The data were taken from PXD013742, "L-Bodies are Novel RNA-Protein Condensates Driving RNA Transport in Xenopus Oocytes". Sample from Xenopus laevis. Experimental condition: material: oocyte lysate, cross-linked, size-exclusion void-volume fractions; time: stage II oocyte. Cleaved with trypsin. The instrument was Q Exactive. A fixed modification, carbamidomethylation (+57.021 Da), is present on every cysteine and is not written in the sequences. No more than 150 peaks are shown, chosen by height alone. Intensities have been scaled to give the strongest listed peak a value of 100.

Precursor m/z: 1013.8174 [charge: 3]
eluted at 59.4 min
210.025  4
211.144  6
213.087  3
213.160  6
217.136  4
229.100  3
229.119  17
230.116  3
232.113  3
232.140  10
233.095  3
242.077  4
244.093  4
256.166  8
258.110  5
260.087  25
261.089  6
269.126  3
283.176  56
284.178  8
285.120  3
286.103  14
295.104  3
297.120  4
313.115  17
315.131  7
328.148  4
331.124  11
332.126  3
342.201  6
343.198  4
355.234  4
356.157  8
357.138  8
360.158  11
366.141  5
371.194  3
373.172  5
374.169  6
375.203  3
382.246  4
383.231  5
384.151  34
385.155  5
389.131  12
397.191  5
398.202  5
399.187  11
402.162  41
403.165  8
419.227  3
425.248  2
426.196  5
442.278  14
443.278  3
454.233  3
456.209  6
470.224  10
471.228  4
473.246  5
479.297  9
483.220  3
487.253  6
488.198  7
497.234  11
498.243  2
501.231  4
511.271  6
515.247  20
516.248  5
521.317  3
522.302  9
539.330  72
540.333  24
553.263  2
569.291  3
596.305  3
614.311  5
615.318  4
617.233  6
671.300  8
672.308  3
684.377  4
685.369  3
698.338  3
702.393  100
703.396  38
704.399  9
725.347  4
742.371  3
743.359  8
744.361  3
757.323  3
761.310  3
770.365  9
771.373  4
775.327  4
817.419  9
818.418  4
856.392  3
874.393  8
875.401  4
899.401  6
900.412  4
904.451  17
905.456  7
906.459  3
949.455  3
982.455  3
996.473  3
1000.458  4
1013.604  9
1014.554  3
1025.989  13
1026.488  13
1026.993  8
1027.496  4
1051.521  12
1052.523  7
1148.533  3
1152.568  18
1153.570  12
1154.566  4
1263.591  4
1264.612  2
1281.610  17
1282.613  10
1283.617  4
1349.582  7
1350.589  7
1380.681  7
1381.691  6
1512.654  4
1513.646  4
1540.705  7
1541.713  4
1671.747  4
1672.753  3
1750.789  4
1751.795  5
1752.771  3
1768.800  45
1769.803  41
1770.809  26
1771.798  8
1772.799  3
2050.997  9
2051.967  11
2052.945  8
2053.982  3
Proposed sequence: SGDAAIVEMIPGKPM[Oxidation]CVESFSDYPPLGR
Est. probability: 98%
Theoretical neutral mass: 3038.4188 Da
Explained intensity: 56%
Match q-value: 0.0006
Source protein: Elongation factor 1-alpha, oocyte form (eef1ao, P17507)
Position in protein: 396-423
Precursor neutral mass: 3038.430 Da
Residues whose order the peaks leave open: S1-D3, P11-S19, P25-L26, G27-R28
Peak annotations: 211.144 = int(IP), 213.160 = int(IV), 229.119 = int(VE), 232.140 = y2+, 233.095 = int(EM-CO), 242.077 = b3-H2O+, 244.093 = int(GDA), 256.166 = int(AAI), 258.110 = int(DAA), 260.087 = b3+, 261.089 = int(EM), 283.176 = int(PGK), 284.178 = int(PGK) M+1, 313.115 = b4-H2O+, 315.131 = int(GDAA), 331.124 = b4+, 332.126 = b4+ M+1, 342.201 = int(IVE), 355.234 = int(AAIV), 360.158 = int(VEM), 371.194 = int(DAAI), 374.169 = a5+, 384.151 = b5-H2O+, 385.155 = b5-H2O+ M+1, 402.162 = b5+, 403.165 = b5+ M+1, 425.248 = y4-NH3+, 442.278 = y4+, 443.278 = y4+ M+1, 471.228 = int(EMIP), 473.246 = int(IVEM), 487.253 = a6+, 497.234 = b6-H2O+, 515.247 = b6+, 516.248 = b6+ M+1, 522.302 = y5-NH3+, 539.330 = y5+, 540.333 = y5+ M+1, 596.305 = b7-H2O+, 614.311 = b7+, 615.318 = b7+ M+1, 685.369 = y6-NH3+, 702.393 = y6+, 703.396 = y6+ M+1, 704.399 = y6+ M+2, 725.347 = b8-H2O+, 743.359 = b8+, 744.361 = b8+ M+1, 817.419 = y7+, 818.418 = y7+ M+1, 856.392 = b9-H2O+, 874.393 = b9+, 875.401 = b9+ M+1, 904.451 = y8+, 905.456 = y8+ M+1, 906.459 = y8+ M+2, 1051.521 = y9+, 1052.523 = y9+ M+1, 1752.771 = y15-H2O+, 2052.945 = y18+